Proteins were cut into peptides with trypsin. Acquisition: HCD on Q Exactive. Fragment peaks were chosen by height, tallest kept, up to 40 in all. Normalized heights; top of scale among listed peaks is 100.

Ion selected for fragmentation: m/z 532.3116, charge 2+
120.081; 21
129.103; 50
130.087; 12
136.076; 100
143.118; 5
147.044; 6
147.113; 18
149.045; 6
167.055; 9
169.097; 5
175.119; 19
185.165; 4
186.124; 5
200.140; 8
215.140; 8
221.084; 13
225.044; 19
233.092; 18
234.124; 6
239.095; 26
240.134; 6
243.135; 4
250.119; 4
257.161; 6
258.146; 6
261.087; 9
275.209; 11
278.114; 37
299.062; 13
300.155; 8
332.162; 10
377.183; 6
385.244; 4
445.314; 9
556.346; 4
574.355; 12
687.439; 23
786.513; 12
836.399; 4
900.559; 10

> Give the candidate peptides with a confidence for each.
YNVLEGLKK
Confidence in the match: 99%
Competing matches: none close

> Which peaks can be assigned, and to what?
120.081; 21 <?>
129.103; 50 <y1-H2O>
130.087; 12 <y1-NH3>
136.076; 100 <immonium Y>
143.118; 5 <?>
147.044; 6 <?>
147.113; 18 <y1>
149.045; 6 <?>
167.055; 9 <?>
169.097; 5 <?>
175.119; 19 <?>
185.165; 4 <?>
186.124; 5 <?>
200.140; 8 <?>
215.140; 8 <int. LE-CO>
221.084; 13 <?>
225.044; 19 <?>
233.092; 18 <?>
234.124; 6 <?>
239.095; 26 <?>
240.134; 6 <?>
243.135; 4 <int. LE>
250.119; 4 <a2>
257.161; 6 <?>
258.146; 6 <?>
261.087; 9 <b2-NH3>
275.209; 11 <y2>
278.114; 37 <b2>
299.062; 13 <?>
300.155; 8 <int. LEG>
332.162; 10 <?>
377.183; 6 <b3>
385.244; 4 <y7-NH3++>
445.314; 9 <y4>
556.346; 4 <y5-H2O>
574.355; 12 <y5>
687.439; 23 <y6>
786.513; 12 <y7>
836.399; 4 <?>
900.559; 10 <y8>

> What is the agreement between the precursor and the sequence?
Expected m/z 532.3109; deviation +1.2 ppm.

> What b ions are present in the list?
b2 and b3.

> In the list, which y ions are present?
y1, y2, y4, y5, y6, y7 and y8.

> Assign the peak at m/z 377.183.
m/z 377.183 corresponds to b3, i.e. the first 3 residues (YNV), charge 1+.